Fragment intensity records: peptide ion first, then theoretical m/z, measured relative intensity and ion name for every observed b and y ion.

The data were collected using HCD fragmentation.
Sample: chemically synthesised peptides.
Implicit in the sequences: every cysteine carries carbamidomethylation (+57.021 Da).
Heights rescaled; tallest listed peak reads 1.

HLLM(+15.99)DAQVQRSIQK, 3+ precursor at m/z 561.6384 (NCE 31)
add_peak(147.113, 0.63) [y1] add_peak(251.150, 0.87) [b2] add_peak(275.171, 0.14) [y2] add_peak(313.652, 0.12) [b5++] add_peak(349.171, 0.08) [b6++] add_peak(364.234, 0.09) [b3]
add_peak(380.227, 0.05) [y6++] add_peak(429.761, 0.05) [y7++] add_peak(511.270, 0.13) [b4] add_peak(529.309, 1.00) [y9++] add_peak(586.823, 0.07) [y10++] add_peak(626.297, 0.35) [b5]
add_peak(648.330, 0.27) [b11++] add_peak(660.340, 0.16) [y11++] add_peak(697.334, 0.14) [b6] add_peak(704.872, 0.22) [b12++] add_peak(716.882, 0.73) [y12++] add_peak(759.447, 0.11) [y6]
add_peak(768.901, 0.29) [b13++] add_peak(773.424, 0.27) [y13++] add_peak(825.392, 0.12) [b7] add_peak(858.516, 0.19) [y7] add_peak(986.574, 0.05) [y8]

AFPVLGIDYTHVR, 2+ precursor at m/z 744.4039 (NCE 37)
add_peak(175.119, 0.16) [y1] add_peak(219.113, 0.17) [b2] add_peak(274.187, 0.08) [y2] add_peak(316.166, 0.19) [b3] add_peak(395.696, 0.01) [y6++] add_peak(411.246, 0.09) [y3]
add_peak(415.234, 0.05) [b4] add_peak(452.238, 0.02) [y7++] add_peak(480.749, 0.03) [y8++] add_peak(512.294, 0.12) [y4] add_peak(528.318, 0.01) [b5] add_peak(537.291, 0.06) [y9++]
add_peak(585.340, 0.01) [b6] add_peak(586.825, 0.01) [y10++] add_peak(635.351, 0.03) [y11++] add_peak(657.348, 0.02) [b12++] add_peak(675.357, 0.66) [y5] add_peak(790.384, 0.41) [y6]
add_peak(903.468, 0.16) [y7] add_peak(960.490, 1.00) [y8] add_peak(1073.574, 0.92) [y9] add_peak(1172.642, 0.19) [y10] add_peak(1269.695, 0.21) [y11]

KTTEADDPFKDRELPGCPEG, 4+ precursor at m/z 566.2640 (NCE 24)
add_peak(205.082, 0.01) [y2] add_peak(302.135, 0.08) [y3] add_peak(549.606, 0.02) [b14+++] add_peak(600.964, 0.08) [b16+++] add_peak(654.307, 1.00) [b17+++] add_peak(686.658, 0.01) [b18+++]
add_peak(729.672, 0.12) [b19+++] add_peak(751.359, 0.03) [y13++] add_peak(761.331, 0.05) [b7] add_peak(823.905, 0.03) [b14++] add_peak(900.942, 0.01) [b16++] add_peak(980.957, 0.01) [b17++]

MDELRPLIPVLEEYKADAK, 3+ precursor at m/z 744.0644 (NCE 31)
add_peak(147.113, 0.12) [y1] add_peak(218.150, 0.42) [y2] add_peak(247.075, 0.06) [b2] add_peak(323.155, 0.01) [b5++] add_peak(333.177, 0.04) [y3] add_peak(348.190, 0.02) [y6++]
add_peak(371.681, 0.06) [b6++] add_peak(376.117, 0.03) [b3] add_peak(404.214, 0.12) [y4] add_peak(412.711, 0.02) [y7++] add_peak(428.223, 0.12) [b7++] add_peak(477.232, 0.04) [y8++]
add_peak(484.765, 0.15) [b8++] add_peak(532.309, 0.10) [y5] add_peak(533.292, 0.26) [b9++] add_peak(582.826, 0.05) [b10++] add_peak(631.835, 0.33) [y11++] add_peak(639.368, 0.02) [b11++]
add_peak(645.302, 0.09) [b5] add_peak(688.377, 0.02) [y12++] add_peak(695.372, 0.17) [y6] add_peak(703.889, 0.02) [b12++] add_peak(742.355, 0.03) [b6] add_peak(768.411, 0.01) [b13++]
add_peak(793.445, 0.01) [y14++] add_peak(824.415, 0.19) [y7] add_peak(855.439, 0.37) [b7] add_peak(871.496, 0.01) [y15++] add_peak(928.038, 0.02) [y16++] add_peak(949.508, 0.04) [b16++]
add_peak(953.457, 0.32) [y8] add_peak(968.523, 1.00) [b8] add_peak(992.559, 0.04) [y17++] add_peak(1007.022, 0.20) [b17++] add_peak(1042.540, 0.01) [b18++] add_peak(1050.073, 0.06) [y18++]
add_peak(1066.542, 0.37) [y9] add_peak(1164.645, 0.22) [b10] add_peak(1262.663, 0.18) [y11] add_peak(1277.729, 0.05) [b11] add_peak(1406.771, 0.03) [b12] add_peak(1535.814, 0.04) [b13]
add_peak(1698.877, 0.02) [b14]

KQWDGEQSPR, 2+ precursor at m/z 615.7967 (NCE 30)
add_peak(175.119, 0.02) [y1] add_peak(257.161, 0.11) [b2] add_peak(272.172, 0.06) [y2] add_peak(359.204, 0.08) [y3] add_peak(394.680, 0.01) [y7++] add_peak(443.240, 0.05) [b3]
add_peak(487.262, 0.11) [y4] add_peak(487.720, 0.01) [y8++] add_peak(551.749, 0.05) [y9++] add_peak(558.267, 0.10) [b4] add_peak(615.289, 0.06) [b5] add_peak(616.305, 1.00) [y5]
add_peak(673.326, 0.39) [y6] add_peak(744.331, 0.02) [b6] add_peak(788.353, 0.29) [y7] add_peak(872.390, 0.02) [b7] add_peak(959.422, 0.02) [b8] add_peak(974.433, 0.99) [y8]
add_peak(1102.491, 0.41) [y9]

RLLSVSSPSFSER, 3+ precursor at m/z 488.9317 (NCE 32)
add_peak(175.119, 0.19) [y1] add_peak(270.192, 0.02) [b2] add_peak(304.162, 0.02) [y2] add_peak(328.708, 0.04) [b6++] add_peak(361.677, 0.69) [y6++] add_peak(383.277, 0.12) [b3]
add_peak(391.194, 0.26) [y3] add_peak(405.193, 0.04) [y7++] add_peak(470.309, 0.55) [b4] add_peak(538.262, 0.45) [y4] add_peak(569.377, 0.46) [b5] add_peak(625.294, 0.89) [y5]
add_peak(656.409, 0.29) [b6] add_peak(722.347, 1.00) [y6] add_peak(743.441, 0.47) [b7] add_peak(809.379, 0.18) [y7] add_peak(896.411, 0.17) [y8]

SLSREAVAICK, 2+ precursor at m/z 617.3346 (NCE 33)
add_peak(147.113, 0.26) [y1] add_peak(201.123, 0.05) [b2] add_peak(288.155, 0.01) [b3] add_peak(307.143, 1.00) [y2] add_peak(322.672, 0.02) [b6++] add_peak(372.206, 0.03) [b7++]
add_peak(407.725, 0.05) [b8++] add_peak(420.228, 0.13) [y3] add_peak(444.257, 0.03) [b4] add_peak(464.267, 0.01) [b9++] add_peak(473.761, 0.01) [y8++] add_peak(491.265, 0.12) [y4]
add_peak(517.277, 0.01) [y9++] add_peak(544.282, 0.03) [b10++] add_peak(573.299, 0.04) [b5] add_peak(573.819, 0.01) [y10++] add_peak(590.333, 0.02) [y5] add_peak(644.336, 0.10) [b6]
add_peak(661.370, 0.02) [y6] add_peak(743.405, 0.28) [b7] add_peak(790.413, 0.02) [y7] add_peak(814.442, 0.97) [b8] add_peak(927.526, 0.86) [b9] add_peak(1033.546, 0.03) [y9]
add_peak(1087.556, 0.15) [b10]

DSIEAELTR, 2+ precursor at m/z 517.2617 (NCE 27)
add_peak(175.119, 0.04) [y1] add_peak(203.066, 0.11) [b2] add_peak(276.167, 0.06) [y2] add_peak(295.169, 0.01) [y5++] add_peak(316.150, 0.07) [b3] add_peak(359.690, 0.01) [y6++]
add_peak(389.251, 0.09) [y3] add_peak(416.232, 0.12) [y7++] add_peak(445.193, 0.06) [b4] add_peak(516.230, 0.01) [b5] add_peak(518.293, 0.19) [y4] add_peak(589.330, 0.63) [y5]
add_peak(645.273, 0.01) [b6] add_peak(718.373, 1.00) [y6] add_peak(758.357, 0.01) [b7] add_peak(831.457, 0.17) [y7] add_peak(918.489, 0.01) [y8]

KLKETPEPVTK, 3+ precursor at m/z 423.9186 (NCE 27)
add_peak(147.113, 0.22) [y1] add_peak(222.644, 0.20) [y4++] add_peak(242.186, 0.07) [b2] add_peak(248.160, 0.24) [y2] add_peak(300.689, 0.12) [b5++] add_peak(335.692, 0.53) [y6++]
add_peak(349.216, 0.08) [b6++] add_peak(413.737, 0.24) [b7++] add_peak(444.282, 1.00) [y4] add_peak(462.263, 0.11) [b8++] add_peak(499.324, 0.04) [b4] add_peak(511.798, 0.10) [b9++]
add_peak(514.785, 0.09) [y9++] add_peak(562.322, 0.17) [b10++] add_peak(571.327, 0.62) [y10++] add_peak(573.324, 0.12) [y5] add_peak(600.372, 0.12) [b5] add_peak(670.377, 0.43) [y6]
add_peak(826.467, 0.06) [b7] add_peak(900.467, 0.06) [y8]

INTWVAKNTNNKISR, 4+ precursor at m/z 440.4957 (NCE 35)
add_peak(175.119, 0.27) [y1] add_peak(188.121, 0.02) [y3++] add_peak(228.134, 0.10) [b2] add_peak(252.169, 0.03) [y4++] add_peak(262.151, 0.35) [y2] add_peak(309.190, 0.05) [y5++]
add_peak(329.182, 0.02) [b3] add_peak(358.872, 0.02) [y9+++] add_peak(366.212, 0.03) [y6++] add_peak(375.235, 0.64) [y3] add_peak(382.551, 0.03) [y10+++] add_peak(415.574, 0.06) [y11+++]
add_peak(416.735, 0.07) [y7++] add_peak(473.757, 0.28) [y8++] add_peak(477.600, 0.08) [y12+++] add_peak(499.944, 0.08) [b13+++] add_peak(503.330, 0.20) [y4] add_peak(511.283, 0.08) [y13+++]
add_peak(528.955, 0.03) [b14+++] add_peak(537.804, 0.57) [y9++] add_peak(549.297, 0.03) [y14+++] add_peak(573.323, 1.00) [y10++] add_peak(617.373, 0.22) [y5] add_peak(622.857, 0.80) [y11++]
add_peak(685.367, 0.02) [b6] add_peak(715.897, 0.28) [y12++] add_peak(731.416, 0.17) [y6] add_peak(749.412, 0.02) [b13++] add_peak(766.421, 0.02) [y13++] add_peak(832.464, 0.26) [y7]
add_peak(946.506, 0.51) [y8] add_peak(1074.601, 0.08) [y9] add_peak(1145.639, 0.13) [y10] add_peak(1244.707, 0.01) [y11]

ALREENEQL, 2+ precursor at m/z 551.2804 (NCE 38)
add_peak(132.102, 0.26) [y1] add_peak(185.128, 0.09) [b2] add_peak(260.160, 0.05) [y2] add_peak(300.161, 0.01) [b5++] add_peak(341.230, 0.18) [b3] add_peak(357.182, 0.05) [b6++]
add_peak(421.704, 0.09) [b7++] add_peak(470.272, 0.12) [b4] add_peak(599.315, 0.49) [b5] add_peak(713.358, 1.00) [b6] add_peak(842.400, 0.70) [b7] add_peak(917.432, 0.05) [y7]
add_peak(970.459, 0.15) [b8]

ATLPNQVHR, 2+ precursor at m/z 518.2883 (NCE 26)
add_peak(173.092, 0.08) [b2] add_peak(175.119, 0.05) [y1] add_peak(286.176, 0.01) [b3] add_peak(312.178, 0.06) [y2] add_peak(327.178, 0.01) [y5++] add_peak(375.704, 1.00) [y6++]
add_peak(383.229, 0.01) [b4] add_peak(411.246, 0.03) [y3] add_peak(432.246, 0.41) [y7++] add_peak(482.770, 0.04) [y8++] add_peak(497.272, 0.01) [b5] add_peak(539.305, 0.03) [y4]
add_peak(625.330, 0.01) [b6] add_peak(653.348, 0.06) [y5] add_peak(724.399, 0.01) [b7] add_peak(750.401, 0.85) [y6] add_peak(861.458, 0.02) [b8] add_peak(863.485, 0.07) [y7]
add_peak(964.532, 0.01) [y8]